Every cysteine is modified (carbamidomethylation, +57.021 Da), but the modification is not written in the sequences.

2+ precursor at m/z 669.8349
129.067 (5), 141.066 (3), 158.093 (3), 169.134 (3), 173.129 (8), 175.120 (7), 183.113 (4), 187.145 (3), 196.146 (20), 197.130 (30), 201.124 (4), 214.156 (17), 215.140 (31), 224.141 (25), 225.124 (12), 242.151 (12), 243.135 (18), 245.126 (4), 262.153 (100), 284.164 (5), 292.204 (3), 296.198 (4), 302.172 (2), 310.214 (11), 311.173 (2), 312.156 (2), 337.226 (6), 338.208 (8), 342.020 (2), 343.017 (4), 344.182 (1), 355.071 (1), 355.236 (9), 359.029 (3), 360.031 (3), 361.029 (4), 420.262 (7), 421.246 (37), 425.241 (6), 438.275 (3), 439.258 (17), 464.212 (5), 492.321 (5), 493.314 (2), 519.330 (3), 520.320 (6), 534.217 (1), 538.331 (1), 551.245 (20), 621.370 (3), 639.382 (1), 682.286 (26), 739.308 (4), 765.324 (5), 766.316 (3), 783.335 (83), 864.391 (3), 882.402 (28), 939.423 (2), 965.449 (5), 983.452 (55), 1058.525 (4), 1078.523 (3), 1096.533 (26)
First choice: QLITVTMSSDSR selected as M+1 - probable, 90%
Modifications: none; Molecular formula: C54H96N16O21S; Share of listed intensity explained: 77%; Protein match: Pyruvate dehydrogenase protein X component, mitochondrial (PDHX, O00330); Organism: Homo sapiens; Precursor neutral mass: 1337.655 Da (M+1 peak); Order taken from the database: Q1-L2, S9-D10
What each peak is:
158.09 y1-NH3+
173.13 int. TV-CO
175.12 y1+
183.11 int. TV-H2O
187.15 int. IT-CO
197.13 int. IT-H2O
201.12 int. TV
214.16 a2+
215.14 int. IT
224.14 b2-H2O+
225.12 b2-NH3+
242.15 b2+
245.13 y2-NH3+
262.15 y2+
284.16 int. TVT-H2O
302.17 int. TVT
337.23 b3-H2O+
338.21 b3-NH3+
355.24 b3+
438.28 b4-H2O+
439.26 b4-NH3+
464.21 y4+
534.22 y5-NH3+
538.33 b5-NH3+
551.25 y5+
682.29 y6+
765.32 y7-H2O+
783.34 y7+
864.39 y8-H2O+
882.40 y8+
965.45 y9-H2O+
983.45 y9+
1058.53 b10-H2O+
1078.52 y10-H2O+
1096.53 y10+

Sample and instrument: The sample comes from Homo sapiens. Enzymatic digestion was performed using trypsin. MS2 fragmentation method: HCD.